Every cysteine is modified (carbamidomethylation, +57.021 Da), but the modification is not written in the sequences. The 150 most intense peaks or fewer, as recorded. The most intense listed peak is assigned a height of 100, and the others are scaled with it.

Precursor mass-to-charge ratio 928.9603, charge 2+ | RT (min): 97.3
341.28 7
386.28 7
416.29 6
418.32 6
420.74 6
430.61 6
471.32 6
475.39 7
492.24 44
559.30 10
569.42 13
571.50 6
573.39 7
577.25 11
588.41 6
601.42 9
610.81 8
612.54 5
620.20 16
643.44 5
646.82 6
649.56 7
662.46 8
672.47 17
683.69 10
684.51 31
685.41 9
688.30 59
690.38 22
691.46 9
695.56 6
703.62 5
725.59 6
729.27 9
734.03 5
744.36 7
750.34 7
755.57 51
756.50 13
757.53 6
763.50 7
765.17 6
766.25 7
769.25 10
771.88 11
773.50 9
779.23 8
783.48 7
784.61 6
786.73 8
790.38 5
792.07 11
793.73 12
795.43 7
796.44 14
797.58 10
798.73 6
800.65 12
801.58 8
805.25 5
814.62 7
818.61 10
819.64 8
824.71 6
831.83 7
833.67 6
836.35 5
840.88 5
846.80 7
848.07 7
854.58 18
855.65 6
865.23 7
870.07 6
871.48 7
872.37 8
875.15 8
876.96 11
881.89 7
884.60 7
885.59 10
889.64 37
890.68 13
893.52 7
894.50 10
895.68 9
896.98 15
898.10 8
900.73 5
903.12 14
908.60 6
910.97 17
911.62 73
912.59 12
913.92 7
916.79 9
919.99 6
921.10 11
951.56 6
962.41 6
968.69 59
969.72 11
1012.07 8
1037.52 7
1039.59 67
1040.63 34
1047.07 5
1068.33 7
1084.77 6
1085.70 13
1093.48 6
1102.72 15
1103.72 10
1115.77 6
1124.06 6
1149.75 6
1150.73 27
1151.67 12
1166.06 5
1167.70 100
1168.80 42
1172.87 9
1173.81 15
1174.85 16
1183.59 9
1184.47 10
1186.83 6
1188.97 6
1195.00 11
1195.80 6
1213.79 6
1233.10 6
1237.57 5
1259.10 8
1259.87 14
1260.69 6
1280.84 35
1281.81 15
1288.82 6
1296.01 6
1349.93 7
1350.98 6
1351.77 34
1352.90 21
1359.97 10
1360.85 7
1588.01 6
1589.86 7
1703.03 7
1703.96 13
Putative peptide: GVDSFAIQANVADADEVK[+8.0142], 99%
Mods: a heavy SILAC label on K18 | Monoisotopic mass: 1855.9043 Da | Precursor error: +0.9 ppm | Explained intensity: 44% | Bond coverage: 11 of 17 | Source protein: 3-oxoacyl-[acyl-carrier-protein] reductase FabG (fabG, P0A0H9) | Position in protein: 53-70 | Protein's organism: Staphylococcus aureus | Residues the ladder does not order: G1-D3, S4-F5, A14-V17
Annotation: 569.42 y5; 684.51 y6; 755.57 y7; 854.58 y8; 968.69 y9; 1039.59 y10; 1167.70 y11; 1280.84 y12; 1351.77 y13; 793.73 y15++; 690.38 b7; 818.61 b8; 889.64 b9; 1102.72 b11; 1173.81 b12; 1288.82 b13; 1703.03 b17; 1149.75 y11-H2O; 1150.73 y11-NH3; 341.28 b4-H2O; 672.47 b7-H2O; 800.65 b8-H2O; 1084.77 b11-H2O; 1085.70 b11-NH3; 662.46 a7; 685.41 y6 M+1; 691.46 b7 M+1; 756.50 y7 M+1; 855.65 y8 M+1; 890.68 b9 M+1; 969.72 y9 M+1; 1040.63 y10 M+1; 1103.72 b11 M+1; 1151.67 y11-NH3 M+1; 1168.80 y11 M+1; 1281.81 y12 M+1; 1352.90 y13 M+1

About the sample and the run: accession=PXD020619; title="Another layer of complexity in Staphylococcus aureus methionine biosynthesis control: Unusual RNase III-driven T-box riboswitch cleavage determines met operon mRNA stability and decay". The origin of the sample is Staphylococcus aureus subsp. aureus str. Newman. Protease: trypsin. Fragment ions were generated by CID. Low-resolution MS/MS; allow 0.5 m/z on fragment masses.